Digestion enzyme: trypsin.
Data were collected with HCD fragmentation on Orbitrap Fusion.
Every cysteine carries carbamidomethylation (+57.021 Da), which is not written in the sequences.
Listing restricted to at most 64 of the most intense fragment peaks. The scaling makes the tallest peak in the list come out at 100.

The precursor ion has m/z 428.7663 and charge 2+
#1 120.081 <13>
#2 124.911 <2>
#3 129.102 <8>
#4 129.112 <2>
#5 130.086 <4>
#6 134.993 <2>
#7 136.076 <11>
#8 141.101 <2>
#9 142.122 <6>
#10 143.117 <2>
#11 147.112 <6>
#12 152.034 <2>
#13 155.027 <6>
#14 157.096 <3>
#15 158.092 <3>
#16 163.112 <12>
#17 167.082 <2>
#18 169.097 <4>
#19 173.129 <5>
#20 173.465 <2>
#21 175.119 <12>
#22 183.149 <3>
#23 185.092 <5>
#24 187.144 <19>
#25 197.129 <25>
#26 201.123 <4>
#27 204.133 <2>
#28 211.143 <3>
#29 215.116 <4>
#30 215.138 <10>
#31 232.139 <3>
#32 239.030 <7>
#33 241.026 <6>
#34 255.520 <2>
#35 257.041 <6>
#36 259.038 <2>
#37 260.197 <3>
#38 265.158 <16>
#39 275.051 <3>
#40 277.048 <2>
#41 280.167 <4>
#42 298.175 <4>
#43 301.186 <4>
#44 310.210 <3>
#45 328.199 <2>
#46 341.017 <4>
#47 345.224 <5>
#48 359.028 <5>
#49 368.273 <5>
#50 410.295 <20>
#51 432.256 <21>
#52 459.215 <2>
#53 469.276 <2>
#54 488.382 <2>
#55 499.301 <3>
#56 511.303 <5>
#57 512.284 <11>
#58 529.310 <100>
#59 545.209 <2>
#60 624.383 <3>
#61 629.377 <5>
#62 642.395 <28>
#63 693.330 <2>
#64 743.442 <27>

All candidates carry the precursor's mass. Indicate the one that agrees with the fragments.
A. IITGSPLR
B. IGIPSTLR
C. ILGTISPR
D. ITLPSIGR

Chosen: D (ITLPSIGR).

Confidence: very high
Interpreted peaks: [(175.119, "y1"), (232.139, "y2"), (345.224, "y3"), (432.256, "y4"), (529.310, "y5"), (265.158, "y5^2+"), (642.395, "y6"), (743.442, "y7"), (215.138, "b2"), (158.092, "y1-17"), (215.116, "y2-17"), (328.199, "y3-17"), (511.303, "y5-18"), (512.284, "y5-17"), (624.383, "y6-18"), (197.129, "b2-18"), (310.210, "b3-18"), (187.144, "a2"), (157.096, "internal PS-28"), (167.082, "internal PS-18"), (173.129, "internal SI-28"), (183.149, "internal LP-28"), (185.092, "internal PS"), (201.123, "internal SI"), (211.143, "internal LP"), (280.167, "internal LPS-18"), (298.175, "internal LPS")]